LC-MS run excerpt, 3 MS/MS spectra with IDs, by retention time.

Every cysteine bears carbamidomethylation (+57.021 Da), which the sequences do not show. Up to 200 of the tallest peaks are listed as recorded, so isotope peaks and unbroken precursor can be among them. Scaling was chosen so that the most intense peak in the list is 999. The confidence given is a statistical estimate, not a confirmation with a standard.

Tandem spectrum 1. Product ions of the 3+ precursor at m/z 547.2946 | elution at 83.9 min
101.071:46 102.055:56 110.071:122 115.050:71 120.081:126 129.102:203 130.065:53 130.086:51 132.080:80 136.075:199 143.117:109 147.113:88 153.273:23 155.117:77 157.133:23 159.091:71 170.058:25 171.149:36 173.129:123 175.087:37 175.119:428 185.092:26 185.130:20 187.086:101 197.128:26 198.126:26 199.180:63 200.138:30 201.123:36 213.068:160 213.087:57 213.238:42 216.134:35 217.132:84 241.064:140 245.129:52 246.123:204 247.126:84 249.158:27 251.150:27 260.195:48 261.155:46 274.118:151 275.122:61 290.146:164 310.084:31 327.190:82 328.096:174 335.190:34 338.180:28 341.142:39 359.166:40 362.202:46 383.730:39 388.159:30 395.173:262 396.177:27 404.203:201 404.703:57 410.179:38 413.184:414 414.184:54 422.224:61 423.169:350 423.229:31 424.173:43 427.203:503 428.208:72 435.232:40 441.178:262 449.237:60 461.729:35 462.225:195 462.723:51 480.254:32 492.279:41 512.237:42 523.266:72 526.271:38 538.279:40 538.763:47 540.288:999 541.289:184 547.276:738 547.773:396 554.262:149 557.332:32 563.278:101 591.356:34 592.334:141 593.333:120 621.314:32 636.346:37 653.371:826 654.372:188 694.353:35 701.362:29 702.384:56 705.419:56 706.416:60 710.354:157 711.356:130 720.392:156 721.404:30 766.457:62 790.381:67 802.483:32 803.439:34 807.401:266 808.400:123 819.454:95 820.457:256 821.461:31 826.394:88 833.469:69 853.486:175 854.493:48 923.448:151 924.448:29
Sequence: YSKIVEIPFNSTNK - high
Calculated mass: 1638.8617 Da; Precursor error: +0.2 ppm; Matched intensity: 17%; Species: Mus musculus
Fragment annotation: 102.055 is imm. E | 120.081 is imm. F | 129.102 is y1-H2O | 130.086 is y1-NH3 | 136.075 is imm. Y | 147.113 is y1 | 261.155 is y2 | 362.202 is y3 | 404.203 is y7^2+ | 404.703 is y7^2+ iso1 | 449.237 is y4 | 492.279 is b4 | 563.278 is y5 | 591.356 is b5 | 702.384 is b6-H2O | 710.354 is y6 | 711.356 is y6 iso1 | 720.392 is b6 | 790.381 is y7-NH3 | 807.401 is y7 | 808.400 is y7 iso1 | 833.469 is b7

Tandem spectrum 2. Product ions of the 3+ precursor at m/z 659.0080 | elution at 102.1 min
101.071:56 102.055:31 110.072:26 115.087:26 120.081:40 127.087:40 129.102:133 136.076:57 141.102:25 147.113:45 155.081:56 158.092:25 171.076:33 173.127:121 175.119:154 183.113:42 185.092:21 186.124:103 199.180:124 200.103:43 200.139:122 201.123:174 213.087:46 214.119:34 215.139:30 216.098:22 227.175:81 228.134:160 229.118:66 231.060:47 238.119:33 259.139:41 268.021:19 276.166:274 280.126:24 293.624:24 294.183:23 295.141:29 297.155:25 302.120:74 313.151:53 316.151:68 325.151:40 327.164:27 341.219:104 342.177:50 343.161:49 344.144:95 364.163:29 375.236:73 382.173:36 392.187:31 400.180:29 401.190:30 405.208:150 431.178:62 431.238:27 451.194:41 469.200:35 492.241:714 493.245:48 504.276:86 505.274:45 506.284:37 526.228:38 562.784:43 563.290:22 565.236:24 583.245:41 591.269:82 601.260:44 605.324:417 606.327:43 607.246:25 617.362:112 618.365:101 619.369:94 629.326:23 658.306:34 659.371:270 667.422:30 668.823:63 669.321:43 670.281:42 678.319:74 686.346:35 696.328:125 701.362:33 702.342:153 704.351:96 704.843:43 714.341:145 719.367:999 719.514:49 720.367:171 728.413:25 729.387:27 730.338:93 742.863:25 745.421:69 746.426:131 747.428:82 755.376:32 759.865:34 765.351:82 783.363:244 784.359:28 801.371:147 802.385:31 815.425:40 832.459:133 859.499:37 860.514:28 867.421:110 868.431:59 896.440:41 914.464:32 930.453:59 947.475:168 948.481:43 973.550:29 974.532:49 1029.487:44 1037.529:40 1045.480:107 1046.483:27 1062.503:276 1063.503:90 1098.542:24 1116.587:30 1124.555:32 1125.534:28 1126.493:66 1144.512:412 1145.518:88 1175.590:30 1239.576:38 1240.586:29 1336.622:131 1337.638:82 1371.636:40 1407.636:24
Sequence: ILNVQAPDSGIYICHFK - fairly high
Calculated mass: 1974.0033 Da; Precursor error: -0.6 ppm; Matched intensity: 13%
Fragment annotation: 101.071 is imm. Q | 110.072 is imm. H | 120.081 is imm. F | 129.102 is y1-H2O | 136.076 is imm. Y | 147.113 is y1 | 199.180 is a2 | 227.175 is b2 | 294.183 is y2 | 341.219 is b3 | 431.238 is y3 | 562.784 is y9^2+ | 563.290 is y9^2+ iso1 | 591.269 is y4 | 668.823 is y11^2+ | 669.321 is y11^2+ iso1 | 704.351 is y5 | 759.865 is y13-NH3^2+ | 867.421 is y6 | 868.431 is y6 iso1 | 1037.529 is y8 | 1124.555 is y9 | 1239.576 is y10 | 1240.586 is y10 iso1 | 1336.622 is y11
Another precursor seems to contribute: LDKLTITSQNLQLESLR (3+, m/z 658.04): 175.119 is y1 | 229.118 is b2 | 375.236 is y3 | 504.276 is y4 | 617.362 is y5 | 745.421 is y6

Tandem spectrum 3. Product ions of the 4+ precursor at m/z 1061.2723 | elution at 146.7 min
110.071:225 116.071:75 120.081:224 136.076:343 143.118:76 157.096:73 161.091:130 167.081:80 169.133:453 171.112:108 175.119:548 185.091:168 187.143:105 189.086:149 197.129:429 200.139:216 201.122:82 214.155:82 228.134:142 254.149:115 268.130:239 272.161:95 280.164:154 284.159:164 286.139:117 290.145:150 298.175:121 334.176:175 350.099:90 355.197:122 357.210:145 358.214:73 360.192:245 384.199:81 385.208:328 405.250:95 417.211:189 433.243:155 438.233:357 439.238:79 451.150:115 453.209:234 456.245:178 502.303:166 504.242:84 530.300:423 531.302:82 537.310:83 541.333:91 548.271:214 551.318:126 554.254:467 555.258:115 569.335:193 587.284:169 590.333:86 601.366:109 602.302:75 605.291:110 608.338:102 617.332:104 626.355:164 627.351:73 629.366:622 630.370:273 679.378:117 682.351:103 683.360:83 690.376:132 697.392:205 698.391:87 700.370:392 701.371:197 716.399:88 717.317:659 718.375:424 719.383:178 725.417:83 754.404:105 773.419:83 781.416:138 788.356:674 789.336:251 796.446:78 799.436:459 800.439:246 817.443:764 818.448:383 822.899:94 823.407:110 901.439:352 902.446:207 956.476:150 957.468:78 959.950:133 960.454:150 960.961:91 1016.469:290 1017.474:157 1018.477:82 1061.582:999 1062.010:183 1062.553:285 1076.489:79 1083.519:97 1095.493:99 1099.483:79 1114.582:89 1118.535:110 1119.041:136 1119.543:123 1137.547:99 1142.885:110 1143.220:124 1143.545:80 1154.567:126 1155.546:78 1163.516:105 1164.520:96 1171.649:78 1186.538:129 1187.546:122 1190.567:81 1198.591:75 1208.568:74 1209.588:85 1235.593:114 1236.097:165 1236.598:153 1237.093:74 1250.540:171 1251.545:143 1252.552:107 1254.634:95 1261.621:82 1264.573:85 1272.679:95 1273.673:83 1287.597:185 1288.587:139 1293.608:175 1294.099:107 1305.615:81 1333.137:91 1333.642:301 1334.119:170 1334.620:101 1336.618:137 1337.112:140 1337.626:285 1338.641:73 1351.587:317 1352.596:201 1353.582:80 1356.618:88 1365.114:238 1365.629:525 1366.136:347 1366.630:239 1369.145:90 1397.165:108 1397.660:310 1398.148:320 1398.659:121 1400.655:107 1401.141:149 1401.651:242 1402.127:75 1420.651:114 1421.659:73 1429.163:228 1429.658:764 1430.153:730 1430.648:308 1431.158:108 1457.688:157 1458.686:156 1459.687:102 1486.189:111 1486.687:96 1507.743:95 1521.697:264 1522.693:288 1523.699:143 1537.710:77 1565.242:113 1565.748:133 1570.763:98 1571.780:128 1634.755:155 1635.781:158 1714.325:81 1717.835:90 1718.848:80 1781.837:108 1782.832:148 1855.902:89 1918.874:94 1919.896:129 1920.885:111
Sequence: TSPVYGLVPSLGTLGAGSDYAAFVHFLGITSM[Oxidation]DLAYTYDR - high
Calculated mass: 4241.0667 Da; Precursor error: -1.6 ppm; Matched intensity: 59%; Species: Mus musculus
Fragment annotation: 110.071 is imm. H | 120.081 is imm. F | 136.076 is imm. Y | 143.118 is internal GL-CO | 157.096 is internal SP-CO | 161.091 is a2 | 167.081 is internal SP-H2O | 169.133 is internal PV-CO | 171.112 is internal GL | 175.119 is y1 | 185.091 is internal SP | 189.086 is b2 | 197.129 is internal PV | 201.122 is internal SL | 254.149 is internal LGT-H2O | 268.130 is b3-H2O | 272.161 is internal LGT | 280.164 is internal PSL-H2O | 284.159 is internal SPV | 286.139 is b3 | 290.145 is y2 | 298.175 is internal PSL | 334.176 is internal YGL | 350.099 is internal SM[Oxidation]D | 355.197 is internal PSLG | 357.210 is a4 | 358.214 is a4 iso1 | 360.192 is internal PVY | 384.199 is internal FVH | 385.208 is b4 | 417.211 is internal PVYG | 433.243 is internal VYGL | 451.150 is internal TSM[Oxidation]D | 453.209 is y3 | 456.245 is internal PSLGT | 530.300 is internal PVYGL | 531.302 is internal PVYGL iso1 | 548.271 is b5 | 554.254 is y4 | 555.258 is y4 iso1 | 587.284 is b6-H2O | 605.291 is b6 | 629.366 is internal PVYGLV | 630.370 is internal PVYGLV iso1 | 690.376 is a7 | 700.370 is b7-H2O | 701.371 is b7-H2O iso1 | 717.317 is y5 | 718.375 is b7 | 719.383 is b7 iso1 | 788.356 is y6 | 799.436 is b8-H2O | 800.439 is b8-H2O iso1 | 817.443 is b8 | 818.448 is b8 iso1 | 901.439 is y7 | 902.446 is y7 iso1 | 959.950 is y16^2+ | 960.454 is y16^2+ iso1 | 960.961 is y16^2+ iso2 | 1016.469 is y8 | 1017.474 is y8 iso1 | 1018.477 is y8 iso2 | 1118.535 is y19^2+ | 1119.041 is y19^2+ iso1 | 1119.543 is y19^2+ iso2 | 1163.516 is y9 | 1164.520 is y9 iso1 | 1171.649 is b12 | 1186.538 is y10-CH4SO | 1187.546 is y10-CH4SO iso1 | 1235.593 is y21^2+ | 1236.097 is y21^2+ iso1 | 1236.598 is y21^2+ iso2 | 1237.093 is y21^2+ iso3 | 1250.540 is y10 | 1251.545 is y10 iso1 | 1252.552 is y10 iso2 | 1272.679 is b13 | 1273.673 is b13 iso1 | 1333.137 is y24-CH4SO^2+ | 1336.618 is y23^2+ | 1337.112 is y23^2+ iso1 | 1351.587 is y11 | 1352.596 is y11 iso1 | 1356.618 is y24-NH3^2+ | 1365.114 is y24^2+ | 1397.165 is y26-CH4SO^2+ | 1397.660 is y26-CH4SO^2+ iso1 | 1400.655 is y25^2+ | 1420.651 is y26-NH3^2+ | 1429.163 is y26^2+ | 1457.688 is y13-CH4SO | 1458.686 is y13-CH4SO iso1 | 1459.687 is y13-CH4SO iso2 | 1521.697 is y13 | 1522.693 is y13 iso1 | 1523.699 is y13 iso2 | 1570.763 is y14-CH4SO | 1634.755 is y14 | 1717.835 is y15-CH4SO | 1718.848 is y15-CH4SO iso1 | 1781.837 is y15 | 1782.832 is y15 iso1 | 1918.874 is y16

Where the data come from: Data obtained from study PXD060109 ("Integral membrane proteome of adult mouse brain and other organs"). Taxonomy: Mus musculus. Sample conditions: genotype: wild type; material: intestine; extract: integral membrane fraction (carbonate-extracted); time: adult. The peptides come from proteins digested with trypsin.